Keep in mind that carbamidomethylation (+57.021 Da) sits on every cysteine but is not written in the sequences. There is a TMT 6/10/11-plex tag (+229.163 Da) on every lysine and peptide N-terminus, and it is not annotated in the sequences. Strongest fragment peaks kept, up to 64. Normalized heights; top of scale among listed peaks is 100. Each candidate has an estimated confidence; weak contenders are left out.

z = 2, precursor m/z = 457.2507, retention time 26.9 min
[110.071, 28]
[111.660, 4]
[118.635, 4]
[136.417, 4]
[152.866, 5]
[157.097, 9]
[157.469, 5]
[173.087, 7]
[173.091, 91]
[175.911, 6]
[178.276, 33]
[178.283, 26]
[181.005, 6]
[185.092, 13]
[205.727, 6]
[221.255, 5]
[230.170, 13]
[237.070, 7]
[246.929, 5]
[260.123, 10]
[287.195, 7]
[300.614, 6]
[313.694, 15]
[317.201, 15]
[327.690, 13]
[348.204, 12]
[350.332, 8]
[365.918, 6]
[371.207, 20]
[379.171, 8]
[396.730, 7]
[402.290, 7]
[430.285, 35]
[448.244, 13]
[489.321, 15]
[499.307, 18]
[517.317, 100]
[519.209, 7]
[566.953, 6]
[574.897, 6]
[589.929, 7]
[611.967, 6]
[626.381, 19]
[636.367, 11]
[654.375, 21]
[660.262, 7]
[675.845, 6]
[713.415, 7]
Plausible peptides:
1. SLSHSPG	90%
Modifications: only the fixed ones; Chemical formula: C36[13C]4H65N10[15N]O13; Calculated mass: 912.4868 Da; Matched intensity: 66%; Bonds covered: 5 of 6; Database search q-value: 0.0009; Cleavage: one end was not made by the enzyme
Ion assignments:
[110.071, 28] "immonium H"
[111.660, 4] "unknown"
[118.635, 4] "unknown"
[136.417, 4] "unknown"
[152.866, 5] "unknown"
[157.097, 9] "int. SP-CO"
[157.469, 5] "unknown"
[173.087, 7] "unknown"
[173.091, 91] "y2"
[175.911, 6] "unknown"
[178.276, 33] "unknown"
[178.283, 26] "unknown"
[181.005, 6] "unknown"
[185.092, 13] "int. SP"
[205.727, 6] "unknown"
[221.255, 5] "unknown"
[230.170, 13] "whole tag"
[237.070, 7] "unknown"
[246.929, 5] "unknown"
[260.123, 10] "y3"
[287.195, 7] "unknown"
[300.614, 6] "unknown"
[313.694, 15] "unknown"
[317.201, 15] "b1"
[327.690, 13] "b4(2+)"
[348.204, 12] "unknown"
[350.332, 8] "unknown"
[365.918, 6] "unknown"
[371.207, 20] "b5(2+)"
[379.171, 8] "y4-H2O"
[396.730, 7] "unknown"
[402.290, 7] "a2"
[430.285, 35] "b2"
[448.244, 13] "precursor-H2O(2+)"
[489.321, 15] "a3"
[499.307, 18] "b3-H2O"
[517.317, 100] "b3"
[519.209, 7] "unknown"
[566.953, 6] "unknown"
[574.897, 6] "unknown"
[589.929, 7] "unknown"
[611.967, 6] "unknown"
[626.381, 19] "a4"
[636.367, 11] "b4-H2O"
[654.375, 21] "b4"
[660.262, 7] "unknown"
[675.845, 6] "unknown"
[713.415, 7] "unknown"

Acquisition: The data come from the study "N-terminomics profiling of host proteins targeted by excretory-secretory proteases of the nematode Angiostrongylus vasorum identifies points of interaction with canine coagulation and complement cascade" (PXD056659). Species listed for the study: Canis lupus familiaris and Angiostrongylus vasorum. Recorded for this sample: material: plasma (citrate); health: healthy; tmt channels: Angiostrongylus vasorum ESP-treated and PBS control, 5 dogs each; extract: post-polymer N-terminal peptides (TAILS). The peptides come from proteins digested with trypsin. Tandem mass spectra were obtained on Orbitrap Fusion Lumos by means of HCD fragmentation.